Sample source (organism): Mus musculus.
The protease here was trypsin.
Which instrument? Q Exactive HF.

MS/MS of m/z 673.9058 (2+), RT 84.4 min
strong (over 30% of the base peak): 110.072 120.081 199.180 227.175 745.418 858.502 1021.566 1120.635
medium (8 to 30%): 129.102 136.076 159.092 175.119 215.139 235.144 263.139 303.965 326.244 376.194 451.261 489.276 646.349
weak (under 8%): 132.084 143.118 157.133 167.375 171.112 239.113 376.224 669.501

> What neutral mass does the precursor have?
With 1.00728 as the proton mass, (m/z − 1.00728) × 2 = 1345.797 Da.

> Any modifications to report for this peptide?
No, nothing to report.

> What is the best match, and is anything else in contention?
ILVYLVQEITR
Estimated confidence: 99%
Lower-ranked matches: n/a

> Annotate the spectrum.
imm(Y): 136.076
y1: 175.119
a2: 199.180
internal IT: 215.139
b2: 227.175
internal VY-CO: 235.144
internal VY: 263.139
b3: 326.244
internal LVY: 376.224
y5: 646.349
y6: 745.418
y7: 858.502
y8: 1021.566
y9: 1120.635

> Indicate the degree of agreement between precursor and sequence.
The theoretical m/z is 673.9057, which gives an error of +0.1 ppm.

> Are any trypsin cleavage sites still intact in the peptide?
Count: 0.